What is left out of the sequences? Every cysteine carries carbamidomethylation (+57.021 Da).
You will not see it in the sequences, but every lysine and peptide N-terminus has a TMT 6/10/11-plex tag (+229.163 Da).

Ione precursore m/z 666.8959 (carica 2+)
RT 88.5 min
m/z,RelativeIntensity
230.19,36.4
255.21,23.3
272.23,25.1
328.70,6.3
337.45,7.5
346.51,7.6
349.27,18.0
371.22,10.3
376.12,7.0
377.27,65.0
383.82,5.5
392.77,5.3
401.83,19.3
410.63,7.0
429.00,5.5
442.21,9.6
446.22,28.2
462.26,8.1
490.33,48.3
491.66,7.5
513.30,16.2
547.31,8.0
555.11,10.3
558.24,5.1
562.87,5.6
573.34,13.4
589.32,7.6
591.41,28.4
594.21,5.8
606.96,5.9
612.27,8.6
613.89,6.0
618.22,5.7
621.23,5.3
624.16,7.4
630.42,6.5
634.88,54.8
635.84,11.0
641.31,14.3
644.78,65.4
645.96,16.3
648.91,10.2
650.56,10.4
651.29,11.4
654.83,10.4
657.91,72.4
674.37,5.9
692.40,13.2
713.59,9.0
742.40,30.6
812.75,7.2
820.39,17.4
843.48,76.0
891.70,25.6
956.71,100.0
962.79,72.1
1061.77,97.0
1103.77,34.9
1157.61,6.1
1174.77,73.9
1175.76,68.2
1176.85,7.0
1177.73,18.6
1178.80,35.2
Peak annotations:
272.23	y2 +PR
371.22	y3 +V
442.21	y4 +A
513.30	y5 +A
641.31	y6 +Q
742.40	y7 +T
843.48	y8 +T
956.71	y9 +L
377.27	b1 +F
490.33	b2 +L
591.41	b3 +T
692.40	b4 +T
820.39	b5 +Q
891.70	b6 +A
962.79	b7 +A
1061.77	b8 +V
255.21	y2-17
573.34	b3-18
674.37	b4-18
349.27	a1
462.26	a2
657.91	prec-18^2
Putative peptide: FLTTQAAVPR
Match confidence: 0.99
Elemental formula: C58[13C]4H102N15[15N]O16
Calculated mass: 1331.7764 Da
Mass error: +0.6 ppm
Bonds covered: 8 of 9
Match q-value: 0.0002
Measured neutral mass: 1331.777 Da

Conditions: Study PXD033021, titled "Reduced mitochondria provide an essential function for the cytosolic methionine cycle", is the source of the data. The sample under study is from Paratrimastix pyriformis. Sample conditions: material: cells; tmt channels: differential centrifugation subcellular fractions (LOPIT). The proteins underwent trypsin digestion. Mass spectrometer: Orbitrap Fusion. Fragmentation method: CID. Low-resolution MS/MS; allow 0.5 m/z on fragment masses.